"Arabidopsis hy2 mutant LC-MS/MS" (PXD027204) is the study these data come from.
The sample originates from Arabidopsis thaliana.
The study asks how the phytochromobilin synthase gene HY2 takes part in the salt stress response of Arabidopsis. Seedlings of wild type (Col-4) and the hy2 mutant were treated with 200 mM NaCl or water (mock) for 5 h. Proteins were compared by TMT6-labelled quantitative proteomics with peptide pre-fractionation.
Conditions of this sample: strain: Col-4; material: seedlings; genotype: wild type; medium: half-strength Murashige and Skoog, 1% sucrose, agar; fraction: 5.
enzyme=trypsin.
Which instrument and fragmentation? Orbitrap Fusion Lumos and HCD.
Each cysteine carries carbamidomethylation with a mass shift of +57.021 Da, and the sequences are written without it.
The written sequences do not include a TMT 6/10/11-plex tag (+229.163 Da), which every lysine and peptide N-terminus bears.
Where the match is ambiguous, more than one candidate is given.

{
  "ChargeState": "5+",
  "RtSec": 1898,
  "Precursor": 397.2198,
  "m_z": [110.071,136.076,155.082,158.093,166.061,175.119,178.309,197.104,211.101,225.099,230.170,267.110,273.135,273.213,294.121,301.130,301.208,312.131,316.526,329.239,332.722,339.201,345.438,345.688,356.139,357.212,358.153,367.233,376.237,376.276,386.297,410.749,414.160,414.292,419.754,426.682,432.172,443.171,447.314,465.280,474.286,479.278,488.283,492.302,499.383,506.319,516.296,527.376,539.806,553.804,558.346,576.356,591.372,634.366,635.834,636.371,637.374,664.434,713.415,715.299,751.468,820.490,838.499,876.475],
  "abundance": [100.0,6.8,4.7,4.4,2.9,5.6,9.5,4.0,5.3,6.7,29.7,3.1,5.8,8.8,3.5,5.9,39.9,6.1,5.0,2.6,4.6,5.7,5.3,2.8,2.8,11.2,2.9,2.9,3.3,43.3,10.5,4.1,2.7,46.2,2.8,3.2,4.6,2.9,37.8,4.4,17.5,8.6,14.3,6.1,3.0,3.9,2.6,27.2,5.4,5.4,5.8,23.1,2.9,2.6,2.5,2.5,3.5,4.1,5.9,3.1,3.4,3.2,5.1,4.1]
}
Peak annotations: immonium H 110.071, b2 414.292, y1 376.276, b1 301.208, y2 447.314, intact tag 230.170, b3 527.376, y3 576.356, b7²⁺ 488.283, y4²⁺ 357.212, a2 386.297, a1 273.213, b7-H2O²⁺ 479.278, immonium Y 136.076, internal HS 225.099, internal HSS 312.131, y4 713.415, internal YH 301.130, internal YH-CO 273.135, y3-H2O 558.346, b8²⁺ 553.804, b6 838.499, internal HMY 432.172, b4²⁺ 332.722, y5 876.475, b6-H2O²⁺ 410.749, b4 664.434, internal HS-CO 197.104, internal HSS-H2O 294.121, b5 751.468, b5²⁺ 376.237, b6-H2O 820.490, internal HE 267.110, a3 499.383, internal SSHM 443.171, b5-H2O²⁺ 367.233, b6²⁺ 419.754, internal SHM 356.139
Possible identities:
1. ALLHSSHMYHEAK 99%
Modifications: only the fixed ones | Precursor error: +0.8 ppm | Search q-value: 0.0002 | Measured neutral mass: 1981.063 Da